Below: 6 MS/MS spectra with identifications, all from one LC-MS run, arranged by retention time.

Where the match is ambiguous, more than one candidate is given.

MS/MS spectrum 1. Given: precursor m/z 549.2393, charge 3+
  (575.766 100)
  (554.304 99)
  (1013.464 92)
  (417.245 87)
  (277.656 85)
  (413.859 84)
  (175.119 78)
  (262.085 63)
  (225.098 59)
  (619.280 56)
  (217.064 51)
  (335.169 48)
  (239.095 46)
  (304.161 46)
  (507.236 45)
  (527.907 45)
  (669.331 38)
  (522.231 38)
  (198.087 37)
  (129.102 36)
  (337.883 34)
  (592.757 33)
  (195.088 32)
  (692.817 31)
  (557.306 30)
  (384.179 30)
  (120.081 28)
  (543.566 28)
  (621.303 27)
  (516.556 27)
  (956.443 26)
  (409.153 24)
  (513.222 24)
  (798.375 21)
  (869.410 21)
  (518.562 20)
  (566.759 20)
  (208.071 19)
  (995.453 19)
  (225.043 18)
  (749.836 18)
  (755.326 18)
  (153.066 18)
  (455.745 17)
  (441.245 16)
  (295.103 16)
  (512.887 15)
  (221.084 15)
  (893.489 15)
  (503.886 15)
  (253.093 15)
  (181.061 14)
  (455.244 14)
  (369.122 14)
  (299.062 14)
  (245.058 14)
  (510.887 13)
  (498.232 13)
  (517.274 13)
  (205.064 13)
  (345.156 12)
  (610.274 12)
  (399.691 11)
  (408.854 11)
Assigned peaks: 175.119 [y1 +R], 304.161 [y2 +E], 417.245 [y3 +I], 554.304 [y4 +H], 277.656 [y4++], 669.331 [y5 +D], 335.169 [y5++], 798.375 [y6 +E], 399.691 [y6++], 869.410 [y7 +A], 956.443 [y8 +S], 1013.464 [y9 +G], 507.236 [y9++], 575.766 [y10++ +H], 619.280 [y11++ +S], 692.817 [y12++ +F], 749.836 [y13++ +N], 262.085 [b2 +M(ox)N], 409.153 [b3 +F], 995.453 [y9-H2O], 498.232 [y9-H2O++], 566.759 [y10-H2O++], 610.274 [y11-H2O++], 198.087 [b2-CH4SO], 245.058 [b2-NH3], 345.156 [b3-CH4SO], 527.907 [precursor-CH4SO+++], 543.566 [precursor-NH3+++], 195.088 [int HG], 225.098 [int SH], 253.093 [int DH], 120.081 [imm(F)]
Sequences that fit:
* M(ox)NFSHGSAEDHIER (prob. 0.99)
Chemical formula: C67H100N22O25S

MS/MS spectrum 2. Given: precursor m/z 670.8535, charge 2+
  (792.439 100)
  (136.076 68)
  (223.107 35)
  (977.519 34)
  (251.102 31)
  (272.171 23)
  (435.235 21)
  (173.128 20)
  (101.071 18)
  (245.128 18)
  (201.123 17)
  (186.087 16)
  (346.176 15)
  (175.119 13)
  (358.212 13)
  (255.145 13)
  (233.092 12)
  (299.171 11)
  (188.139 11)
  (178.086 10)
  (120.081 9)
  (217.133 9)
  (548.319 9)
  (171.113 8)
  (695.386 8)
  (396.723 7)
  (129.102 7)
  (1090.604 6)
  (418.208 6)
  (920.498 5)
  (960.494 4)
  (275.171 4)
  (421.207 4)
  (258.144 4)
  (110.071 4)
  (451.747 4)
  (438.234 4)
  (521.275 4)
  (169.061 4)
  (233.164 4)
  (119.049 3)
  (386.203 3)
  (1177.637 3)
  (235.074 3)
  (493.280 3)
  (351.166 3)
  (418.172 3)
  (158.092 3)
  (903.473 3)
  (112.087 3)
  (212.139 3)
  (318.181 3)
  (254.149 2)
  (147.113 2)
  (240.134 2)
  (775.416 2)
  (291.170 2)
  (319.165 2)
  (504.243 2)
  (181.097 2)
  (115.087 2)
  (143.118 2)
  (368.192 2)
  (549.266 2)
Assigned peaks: 175.119 [y1 +R], 272.171 [y2 +P], 435.235 [y3 +Y], 548.319 [y4 +I], 695.386 [y5 +F], 792.439 [y6 +P], 396.723 [y6++], 920.498 [y7 +Q], 977.519 [y8 +G], 1090.604 [y9 +I], 1177.637 [y10 +S], 251.102 [b2 +YS], 421.207 [b4 +IG], 549.266 [b5 +Q], 158.092 [y1-NH3], 255.145 [y2-NH3], 418.208 [y3-NH3], 775.416 [y6-NH3], 903.473 [y7-NH3], 960.494 [y8-NH3], 233.092 [b2-H2O], 346.176 [b3-H2O], 223.107 [a2], 521.275 [a5], 143.118 [int IG-CO], 171.113 [int IG], 173.128 [int SI-CO], 186.087 [int GQ], 201.123 [int SI], 217.133 [int PF-CO], 240.134 [int SIG-H2O], 245.128 [int PF], 258.144 [int SIG], 299.171 [int IGQ], 358.212 [int PFI], 386.203 [int SIGQ], 101.071 [imm(Q)], 112.087 [imm(R-NH3)], 120.081 [imm(F)], 136.076 [imm(Y)]
Sequences that fit:
* YSIGQPFIYPR (prob. 0.99)
Chemical formula: C65H93N15O16

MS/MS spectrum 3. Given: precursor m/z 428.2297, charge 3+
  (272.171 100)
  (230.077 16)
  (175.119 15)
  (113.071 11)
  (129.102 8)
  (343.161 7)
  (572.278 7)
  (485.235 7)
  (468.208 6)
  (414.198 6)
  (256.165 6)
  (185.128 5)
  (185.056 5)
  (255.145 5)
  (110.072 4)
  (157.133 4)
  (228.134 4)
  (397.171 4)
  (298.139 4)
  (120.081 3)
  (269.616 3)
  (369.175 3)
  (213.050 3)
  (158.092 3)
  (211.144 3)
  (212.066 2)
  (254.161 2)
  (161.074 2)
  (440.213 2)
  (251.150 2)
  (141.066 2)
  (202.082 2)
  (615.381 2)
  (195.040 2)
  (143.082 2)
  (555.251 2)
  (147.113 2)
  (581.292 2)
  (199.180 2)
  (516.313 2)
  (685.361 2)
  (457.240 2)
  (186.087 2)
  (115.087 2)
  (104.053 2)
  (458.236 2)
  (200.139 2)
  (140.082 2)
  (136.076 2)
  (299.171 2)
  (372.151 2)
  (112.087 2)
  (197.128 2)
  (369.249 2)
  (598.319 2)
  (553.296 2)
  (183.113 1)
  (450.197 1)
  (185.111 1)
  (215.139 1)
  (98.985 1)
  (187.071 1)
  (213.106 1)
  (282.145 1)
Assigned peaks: 175.119 [y1 +R], 272.171 [y2 +P], 458.236 [y4 +AD], 572.278 [y5 +N], 685.361 [y6 +L], 230.077 [b2 +DN], 343.161 [b3 +I], 414.198 [b4 +A], 485.235 [b5 +A], 598.319 [b6 +L], 158.092 [y1-NH3], 254.161 [y2-H2O], 255.145 [y2-NH3], 555.251 [y5-NH3], 212.066 [b2-H2O], 213.050 [b2-NH3], 397.171 [b4-NH3], 468.208 [b5-NH3], 581.292 [b6-NH3], 202.082 [a2], 457.240 [a5], 115.087 [int AA-CO], 143.082 [int AA], 157.133 [int IA-CO], 185.128 [int IA], 186.087 [int NA], 187.071 [int AD], 200.139 [int NI-CO], 228.134 [int NI], 256.165 [int IAA], 299.171 [int NIA], 369.249 [int IAAL], 112.087 [imm(R-NH3)]
Sequences that fit:
* DNIAALLNADPR (prob. 0.99)
Chemical formula: C54H91N17O19

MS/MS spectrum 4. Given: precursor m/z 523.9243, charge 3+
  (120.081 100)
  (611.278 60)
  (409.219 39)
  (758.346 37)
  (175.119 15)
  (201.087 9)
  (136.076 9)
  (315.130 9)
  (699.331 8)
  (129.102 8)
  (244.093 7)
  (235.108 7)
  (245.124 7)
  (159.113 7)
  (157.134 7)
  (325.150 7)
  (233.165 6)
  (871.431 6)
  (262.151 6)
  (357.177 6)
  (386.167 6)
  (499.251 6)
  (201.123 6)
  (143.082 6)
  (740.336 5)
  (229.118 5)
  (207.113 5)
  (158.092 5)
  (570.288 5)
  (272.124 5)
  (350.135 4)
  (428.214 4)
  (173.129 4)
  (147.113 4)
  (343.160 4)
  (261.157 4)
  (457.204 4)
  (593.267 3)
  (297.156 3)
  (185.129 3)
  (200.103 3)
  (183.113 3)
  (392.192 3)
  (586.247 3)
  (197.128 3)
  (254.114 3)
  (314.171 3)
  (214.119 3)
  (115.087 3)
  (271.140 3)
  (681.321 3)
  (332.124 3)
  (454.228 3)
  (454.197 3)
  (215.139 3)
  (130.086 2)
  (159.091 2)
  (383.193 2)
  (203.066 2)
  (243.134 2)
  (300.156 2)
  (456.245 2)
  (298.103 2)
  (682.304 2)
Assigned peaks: 175.119 [y1 +R], 262.151 [y2 +S], 409.219 [y3 +F], 611.278 [y5 +SD], 758.346 [y6 +F], 871.431 [y7 +L], 229.118 [b2 +LD], 357.177 [b3 +Q], 428.214 [b4 +A], 499.251 [b5 +A], 570.288 [b6 +A], 699.331 [b7 +E], 158.092 [y1-NH3], 245.124 [y2-NH3], 392.192 [y3-NH3], 254.114 [y4-NH3++], 593.267 [y5-H2O], 740.336 [y6-H2O], 681.321 [b7-H2O], 682.304 [b7-NH3], 201.123 [a2], 115.087 [int AA-CO], 143.082 [int AA], 200.103 [int QA], 201.087 [int AE], 203.066 [int SD], 207.113 [int FS-CO], 214.119 [int AAA], 215.139 [int EL-CO], 235.108 [int FS], 243.134 [int EL], 244.093 [int DQ], 271.140 [int QAA], 272.124 [int AAE], 314.171 [int AEL], 315.130 [int DQA], 332.124 [int FSD-H2O], 343.160 [int AAAE], 350.135 [int FSD], 386.167 [int DQAA], 120.081 [imm(F)]
Sequences that fit:
* LDQAAAELFSDFSR (prob. 0.99)
Chemical formula: C69H104N18O24

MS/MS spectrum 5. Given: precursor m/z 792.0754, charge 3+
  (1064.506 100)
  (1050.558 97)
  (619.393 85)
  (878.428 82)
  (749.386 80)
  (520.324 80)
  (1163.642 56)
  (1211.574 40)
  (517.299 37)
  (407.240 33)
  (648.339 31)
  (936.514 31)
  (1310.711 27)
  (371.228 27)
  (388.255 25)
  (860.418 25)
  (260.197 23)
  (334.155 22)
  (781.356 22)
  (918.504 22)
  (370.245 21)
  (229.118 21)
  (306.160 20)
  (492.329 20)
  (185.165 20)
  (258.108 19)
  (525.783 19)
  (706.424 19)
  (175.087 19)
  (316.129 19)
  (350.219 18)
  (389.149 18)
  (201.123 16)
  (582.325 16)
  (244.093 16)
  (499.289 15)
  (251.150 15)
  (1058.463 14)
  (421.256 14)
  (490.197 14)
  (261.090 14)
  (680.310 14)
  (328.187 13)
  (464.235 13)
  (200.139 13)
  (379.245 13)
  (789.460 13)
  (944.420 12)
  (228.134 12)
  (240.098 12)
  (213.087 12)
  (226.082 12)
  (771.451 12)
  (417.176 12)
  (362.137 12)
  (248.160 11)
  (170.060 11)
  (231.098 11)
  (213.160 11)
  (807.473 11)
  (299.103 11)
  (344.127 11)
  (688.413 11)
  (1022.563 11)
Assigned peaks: 260.197 [y2 +LK], 388.255 [y3 +Q], 517.299 [y4 +E], 648.339 [y5 +M], 749.386 [y6 +T], 878.428 [y7 +E], 1064.506 [y8 +W], 1211.574 [y9 +F], 407.240 [b4], 520.324 [b5 +L], 619.393 [b6 +V], 706.424 [b7 +S], 807.473 [b8 +T], 936.514 [b9 +E], 1050.558 [b10 +N], 525.783 [b10++], 1163.642 [b11 +L], 582.325 [b11++], 1310.711 [b12 +F], 370.245 [y3-H2O], 371.228 [y3-NH3], 499.289 [y4-H2O], 860.418 [y7-H2O], 688.413 [b7-H2O], 789.460 [b8-H2O], 918.504 [b9-H2O], 379.245 [a4], 492.329 [a5], 1022.563 [a10], 200.139 [int NL-CO], 213.087 [int TE-H2O], 226.082 [int EN-H2O], 228.134 [int NL], 231.098 [int TE], 240.098 [int EQ-H2O], 244.093 [int EN], 251.150 [int HL], 258.108 [int EQ], 261.090 [int ME], 306.160 [int FW-CO], 316.129 [int WE], 334.155 [int FW], 344.127 [int ETM-H2O], 350.219 [int VHL], 362.137 [int ETM], 389.149 [int MEQ], 417.176 [int WET], 421.256 [int AVHL], 490.197 [int TMEQ]
Sequences that fit:
* VAVHLVSTENLFWETMEQLK (prob. 0.99)
Chemical formula: C108H168N26O32S
Another precursor seems to contribute: IVGYFETDFMLNYTTDSETK, 3+, precursor 792.03. Ions: 213.160 [b2], 248.160 [y2], 464.235 [y4], 680.310 [y6], 781.356 [y7], 944.420 [y8], 1058.463 [y9]

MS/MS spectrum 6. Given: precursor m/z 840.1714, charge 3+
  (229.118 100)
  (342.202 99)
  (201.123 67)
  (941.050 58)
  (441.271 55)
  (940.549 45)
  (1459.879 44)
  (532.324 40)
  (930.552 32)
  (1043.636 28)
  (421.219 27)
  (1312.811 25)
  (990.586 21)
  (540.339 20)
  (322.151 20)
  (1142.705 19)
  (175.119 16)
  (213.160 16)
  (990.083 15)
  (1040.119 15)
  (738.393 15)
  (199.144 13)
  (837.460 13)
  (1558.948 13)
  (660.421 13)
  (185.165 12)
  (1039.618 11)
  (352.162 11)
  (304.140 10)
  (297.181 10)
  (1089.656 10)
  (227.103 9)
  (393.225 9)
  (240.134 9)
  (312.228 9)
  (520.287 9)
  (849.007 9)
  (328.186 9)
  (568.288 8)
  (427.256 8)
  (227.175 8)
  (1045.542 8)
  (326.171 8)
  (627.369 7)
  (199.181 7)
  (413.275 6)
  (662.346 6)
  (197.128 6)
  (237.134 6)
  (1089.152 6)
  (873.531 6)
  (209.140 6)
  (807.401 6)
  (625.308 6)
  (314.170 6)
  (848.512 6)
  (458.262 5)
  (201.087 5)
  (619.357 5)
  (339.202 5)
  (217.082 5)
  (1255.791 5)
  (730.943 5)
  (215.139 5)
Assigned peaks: 175.119 [y1 +R], 532.324 [y4 +PFL], 660.421 [y5 +K], 873.531 [y7 +NV], 930.552 [y8 +G], 1043.636 [y9 +L], 1142.705 [y10 +V], 1255.791 [y11 +L], 1312.811 [y12 +G], 1459.879 [y13 +F], 1558.948 [y14 +V], 848.512 [y15++ +H], 940.549 [y17++ +PS], 990.083 [y18++ +V], 1039.618 [y19++ +V], 1089.152 [y20++ +V], 229.118 [b2 +DL], 342.202 [b3 +L], 441.271 [b4 +V], 540.339 [b5 +V], 201.123 [a2], 413.275 [a4], 185.165 [int LV-CO], 197.128 [int VP], 199.144 [int VV], 199.181 [int LL-CO], 209.140 [int HV-CO], 213.160 [int LV], 227.175 [int LL], 237.134 [int HV], 304.140 [int PSH-H2O], 312.228 [int LVV], 322.151 [int PSH], 421.219 [int VPSH], 568.288 [int PSHVF], 625.308 [int PSHVFG], 849.007 [y15++ isotope], 941.050 [y17++ isotope], 990.586 [y18++ isotope], 1040.119 [y19++ isotope], 1089.656 [y20++ isotope]
Sequences that fit:
* DLLVVVPSHVFGLVLGNVKPFLR (prob. 0.99)
Chemical formula: C121H196N30O28

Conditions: Source organism: Aliivibrio salmonicida LFI1238. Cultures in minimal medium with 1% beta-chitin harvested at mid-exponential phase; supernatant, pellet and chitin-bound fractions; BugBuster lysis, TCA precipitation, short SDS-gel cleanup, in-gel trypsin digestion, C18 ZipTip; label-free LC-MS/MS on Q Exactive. Experimental condition: strain: LFI1238; medium: minimal medium with 1% beta-chitin as sole carbon source; time: mid-exponential phase. Protein digestion was performed with trypsin. Which instrument and fragmentation? Q Exactive and HCD.